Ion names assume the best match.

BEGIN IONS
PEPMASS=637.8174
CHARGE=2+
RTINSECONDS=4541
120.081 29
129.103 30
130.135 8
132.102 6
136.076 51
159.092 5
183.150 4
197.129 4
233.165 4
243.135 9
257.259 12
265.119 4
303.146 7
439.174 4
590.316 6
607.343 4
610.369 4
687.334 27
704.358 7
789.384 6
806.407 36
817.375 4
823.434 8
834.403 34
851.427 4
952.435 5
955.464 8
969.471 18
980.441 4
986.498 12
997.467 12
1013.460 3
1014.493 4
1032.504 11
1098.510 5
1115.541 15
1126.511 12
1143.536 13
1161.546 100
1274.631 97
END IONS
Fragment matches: 132.102 = y1+, 955.464 = y7+, 590.316 = b4+, 704.358 = b5+, 851.427 = b6+, 1014.493 = b7+, 1143.536 = b8+, 243.135 = y2-H2O+, 303.146 = b2-NH3+, 687.334 = b5-NH3+, 834.403 = b6-NH3+, 997.467 = b7-NH3+, 1126.511 = b8-NH3+, 823.434 = a6+, 986.498 = a7+, 1115.541 = a8+, 1274.631 = parent+, 120.081 = imm(F), 136.076 = imm(Y)
Putative peptide: YRNRNFYEL (high, 99%)
Mods: none | Calculated mass: 1273.6204 Da | Intensity explained: 57% | Bond coverage: 6 of 8 | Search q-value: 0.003 | Protein match: Unconventional myosin-Ib (MYO1B, O43795) | Species: Homo sapiens | Precursor neutral mass: 1273.620 Da

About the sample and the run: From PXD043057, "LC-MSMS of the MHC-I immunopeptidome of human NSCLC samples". Organism(s): Homo sapiens. Conditions of this sample: material: lung tumor tissue; clinical group: non-small cell lung carcinoma; extract: MHC class I immunoprecipitation (W6/32), eluted peptides. Digestion protocol: none (no protease). What were the spectra measured on? orbitrap.